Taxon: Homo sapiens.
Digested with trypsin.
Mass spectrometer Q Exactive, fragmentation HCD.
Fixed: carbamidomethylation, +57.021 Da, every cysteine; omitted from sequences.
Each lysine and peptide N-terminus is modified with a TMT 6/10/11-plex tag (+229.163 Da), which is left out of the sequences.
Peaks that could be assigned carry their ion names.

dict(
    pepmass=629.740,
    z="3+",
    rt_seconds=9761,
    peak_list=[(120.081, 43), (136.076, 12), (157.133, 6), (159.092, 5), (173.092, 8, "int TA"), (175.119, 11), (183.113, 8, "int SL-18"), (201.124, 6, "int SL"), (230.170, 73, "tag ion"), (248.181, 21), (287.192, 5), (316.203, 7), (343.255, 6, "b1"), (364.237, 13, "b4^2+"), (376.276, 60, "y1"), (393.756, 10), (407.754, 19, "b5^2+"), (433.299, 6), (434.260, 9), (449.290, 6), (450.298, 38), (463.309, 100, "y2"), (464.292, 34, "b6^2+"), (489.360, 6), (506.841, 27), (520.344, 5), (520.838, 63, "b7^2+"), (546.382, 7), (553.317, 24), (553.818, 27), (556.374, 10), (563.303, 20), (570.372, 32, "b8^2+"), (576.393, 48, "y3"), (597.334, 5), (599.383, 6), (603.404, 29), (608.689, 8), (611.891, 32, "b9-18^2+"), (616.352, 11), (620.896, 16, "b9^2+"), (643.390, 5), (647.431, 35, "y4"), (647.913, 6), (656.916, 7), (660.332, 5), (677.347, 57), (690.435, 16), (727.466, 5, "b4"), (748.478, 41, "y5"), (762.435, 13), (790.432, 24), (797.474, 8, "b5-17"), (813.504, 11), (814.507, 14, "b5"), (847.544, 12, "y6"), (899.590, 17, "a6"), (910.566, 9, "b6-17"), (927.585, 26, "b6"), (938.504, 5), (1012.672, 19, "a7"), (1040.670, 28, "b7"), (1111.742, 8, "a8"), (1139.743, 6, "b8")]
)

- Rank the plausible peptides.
  IRVESLLVTAISK
Match probability: 99%
Next best: -

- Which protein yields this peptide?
  ATP-dependent RNA helicase DHX15 (DHX15, O43143), residues 451 to 463.

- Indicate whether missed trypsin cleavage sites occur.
  1 in total, after R2.